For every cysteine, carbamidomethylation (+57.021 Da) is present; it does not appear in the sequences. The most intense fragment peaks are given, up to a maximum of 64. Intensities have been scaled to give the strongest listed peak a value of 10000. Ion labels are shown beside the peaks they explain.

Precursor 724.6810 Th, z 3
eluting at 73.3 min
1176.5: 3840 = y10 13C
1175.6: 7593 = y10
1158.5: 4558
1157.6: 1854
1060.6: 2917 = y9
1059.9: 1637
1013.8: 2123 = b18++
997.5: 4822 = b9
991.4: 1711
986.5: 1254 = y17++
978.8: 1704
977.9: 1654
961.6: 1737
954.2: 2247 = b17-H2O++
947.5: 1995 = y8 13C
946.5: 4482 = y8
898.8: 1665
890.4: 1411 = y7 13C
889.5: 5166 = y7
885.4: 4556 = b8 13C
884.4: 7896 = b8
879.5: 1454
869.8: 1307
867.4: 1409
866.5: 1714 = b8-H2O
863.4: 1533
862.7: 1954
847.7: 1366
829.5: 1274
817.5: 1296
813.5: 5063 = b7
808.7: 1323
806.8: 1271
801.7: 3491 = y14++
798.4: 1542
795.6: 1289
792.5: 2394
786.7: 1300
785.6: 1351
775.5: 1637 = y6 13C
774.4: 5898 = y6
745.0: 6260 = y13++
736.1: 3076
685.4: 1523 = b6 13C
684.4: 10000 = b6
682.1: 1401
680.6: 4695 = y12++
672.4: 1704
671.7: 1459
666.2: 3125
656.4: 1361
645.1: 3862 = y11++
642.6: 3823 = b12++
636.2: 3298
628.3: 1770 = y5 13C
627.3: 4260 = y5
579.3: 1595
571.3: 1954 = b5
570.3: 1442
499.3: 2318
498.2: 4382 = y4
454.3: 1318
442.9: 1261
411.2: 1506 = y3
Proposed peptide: VTEQLIEAIS[Formyl]NGDFESYTK 90%
PTMs: formylation on S10
Calculated mass: 2171.0270 Da
Error: -2.7 ppm
Share of listed intensity explained: 64%
Cleavages seen: 14 of 18
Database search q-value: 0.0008

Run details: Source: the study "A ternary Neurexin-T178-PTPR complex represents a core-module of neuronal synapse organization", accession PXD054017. The study's record names Mus musculus and Rattus norvegicus. Conditions of this sample: material: brain membrane fraction; treatment: affinity purification with anti-RTN4R; method: Orbitrap Elite, CID top10. The protease here was trypsin. Expect fragment mass errors of up to 0.5 m/z.